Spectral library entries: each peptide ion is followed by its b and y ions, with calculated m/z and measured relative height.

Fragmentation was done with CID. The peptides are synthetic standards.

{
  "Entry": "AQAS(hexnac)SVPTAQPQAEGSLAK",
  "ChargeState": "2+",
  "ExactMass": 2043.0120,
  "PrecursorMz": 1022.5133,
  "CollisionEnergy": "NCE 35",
  "moz": [475.2875,604.3301,649.3409,698.8752,742.3912,900.4785,922.9655,1028.5371,1099.5742,1200.6219,1297.6747,1396.7430,1483.7751],
  "relInt": [20,10,30,10,10,230,60,50,30,10,1000,40,20],
  "assignment": ["y5","y6","y13²⁺","y14²⁺","y15²⁺","y9","y17²⁺","y10","y11","y12","y13","y14","y15"]
}

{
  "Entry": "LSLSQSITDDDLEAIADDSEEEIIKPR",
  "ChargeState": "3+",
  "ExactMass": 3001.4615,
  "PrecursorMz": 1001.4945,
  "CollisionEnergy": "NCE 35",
  "moz": [400.2667,513.3508,550.8010,665.8279,701.3464,757.8885,793.4070,857.9283,914.4703,945.4888,971.9838,1029.4973,1087.0107,1100.5946,1137.5347,1194.0767,1237.5927,1301.6219,1345.1379,1401.6857,1445.1960],
  "relInt": [20,10,10,20,70,20,30,30,30,20,40,110,300,20,1000,290,600,200,360,80,20],
  "assignment": ["y3","y4","y9²⁺","y11²⁺","y12²⁺","y13²⁺","y14²⁺","y15²⁺","y16²⁺","b9","y17²⁺","y18²⁺","y19²⁺","y9","y20²⁺","y21²⁺","y22²⁺","y23²⁺","y24²⁺","y12","y26²⁺"]
}

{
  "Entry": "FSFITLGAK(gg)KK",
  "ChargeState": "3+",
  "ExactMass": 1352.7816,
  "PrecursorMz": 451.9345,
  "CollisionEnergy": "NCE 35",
  "moz": [235.1077,379.7478,382.1761,430.2716,486.8137,517.3456,560.3478,603.8639,645.4042],
  "relInt": [180,20,10,90,270,10,1000,610,10],
  "assignment": ["b2","y6²⁺","b3","y7²⁺","y8²⁺","y3","y9²⁺","y10²⁺","y5"]
}

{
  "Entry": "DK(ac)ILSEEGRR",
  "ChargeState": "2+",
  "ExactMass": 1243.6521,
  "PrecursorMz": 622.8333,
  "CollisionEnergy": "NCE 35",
  "moz": [286.1397,388.2415,399.2238,423.7250,480.2671,512.3079,517.2841,565.3198,599.3399,733.3588,846.4428,959.5269,1070.5476],
  "relInt": [120,40,120,20,30,20,60,1000,10,20,30,10,60],
  "assignment": ["b2","y3","b3","y7²⁺","y8²⁺","b4","y4","y9²⁺","b5","y6","y7","y8","b9"]
}